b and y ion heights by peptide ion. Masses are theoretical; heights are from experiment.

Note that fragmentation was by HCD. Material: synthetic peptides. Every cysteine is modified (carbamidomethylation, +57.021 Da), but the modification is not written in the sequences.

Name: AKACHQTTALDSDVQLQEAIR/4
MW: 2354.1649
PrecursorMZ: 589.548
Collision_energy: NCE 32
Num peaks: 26
175.1190 29 y1
200.1394 5 b2
271.1765 4 b3
288.2030 7 y2
359.2401 21 y3
365.2163 4 y6 2+
429.2456 4 y7 2+
449.7136 4 b8 2+
485.2322 20 b9 2+
488.2827 47 y4
541.7742 21 b10 2+
568.2661 10 b5
599.2877 44 b11 2+
616.3413 83 y5
642.8037 10 b12 2+
696.3246 6 b6
700.3171 100 b13 2+
729.4254 80 y6
749.8514 22 b14 2+
797.3723 6 b7
813.8807 12 b15 2+
857.4839 37 y7
898.4200 5 b8
969.4571 12 b9
1197.5681 5 b11
1399.6271 4 b13

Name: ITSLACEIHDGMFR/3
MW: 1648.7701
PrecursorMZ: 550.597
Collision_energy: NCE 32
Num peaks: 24
175.1190 15 y1
215.1390 37 b2
302.1711 7 b3
322.1874 7 y2
381.6712 13 y6 2+
438.2133 8 y7 2+
453.2278 3 y3
502.7346 5 y8 2+
510.2493 42 y4
582.7499 53 y9 2+
618.2684 100 y10 2+
625.2762 37 y5
646.3229 2 b6
674.8105 33 y11 2+
718.3265 99 y12 2+
738.3365 1 b13 2+
762.3351 75 y6
768.8503 52 y13 2+
775.3655 1 b7
875.4193 32 y7
1004.4619 27 y8
1164.4924 27 y9
1235.5295 21 y10
1348.6136 1 y11

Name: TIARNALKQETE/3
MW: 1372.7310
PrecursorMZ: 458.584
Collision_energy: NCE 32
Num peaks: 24
148.0604 62 y1
215.1390 22 b2
221.6423 1 b4 2+
249.1081 26 y2
278.6637 1 b5 2+
286.1761 1 b3
314.1823 5 b6 2+
378.1507 2 y3
434.7718 1 b8 2+
498.8011 12 b9 2+
506.2093 4 y4
544.7884 2 y9 2+
556.3202 8 b5
563.3224 16 b10 2+
580.3069 100 y10 2+
613.8462 3 b11 2+
627.3573 17 b6
634.3043 16 y5
636.8489 14 y11 2+
740.4413 26 b7
747.3883 2 y6
868.5363 8 b8
932.4683 1 y8
996.5949 1 b9

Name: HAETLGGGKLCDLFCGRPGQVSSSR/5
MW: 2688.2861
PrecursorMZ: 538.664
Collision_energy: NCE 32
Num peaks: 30
175.1190 10 y1
209.1033 19 b2
338.1459 6 b3
349.1830 5 y3
409.2118 4 y8 2+
436.2150 16 y4
439.1936 28 b4
446.5508 5 y12 3+
482.7642 4 b10 2+
487.2623 3 y9 2+
515.7731 33 y10 2+
535.2834 6 y5
552.2776 9 b5
562.7795 6 b11 2+
595.7884 100 y11 2+
609.2991 6 b6
620.2930 37 b12 2+
663.3420 5 y6
669.3226 56 y12 2+
675.3315 3 y18 3+
676.3244 3 b19 3+
676.8350 10 b13 2+
713.3458 28 y20 3+
720.3635 3 y7
725.8646 5 y13 2+
750.3692 5 b14 2+
783.3781 7 y14 2+
817.4163 9 y8
863.3934 14 y15 2+
919.9354 7 y16 2+

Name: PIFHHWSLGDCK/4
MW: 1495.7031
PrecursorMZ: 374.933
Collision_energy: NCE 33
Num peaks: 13
147.1128 31 y1
211.1441 20 b2
211.5888 4 y3 2+
240.0996 5 y4 2+
307.1435 100 y2
316.6688 11 b5 2+
358.2125 6 b3
409.7085 10 b6 2+
422.1704 23 y3
453.2245 16 b7 2+
479.1919 72 y4
495.2714 20 b4
632.3303 30 b5

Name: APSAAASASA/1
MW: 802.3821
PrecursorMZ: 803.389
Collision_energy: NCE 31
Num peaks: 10
169.0972 12 b2
177.0870 6 y2
256.1292 42 b3
327.1663 88 b4
398.2034 100 b5
469.2405 48 b6
556.2725 35 b7
627.3097 22 b8
714.3417 11 b9
732.3522 6 y9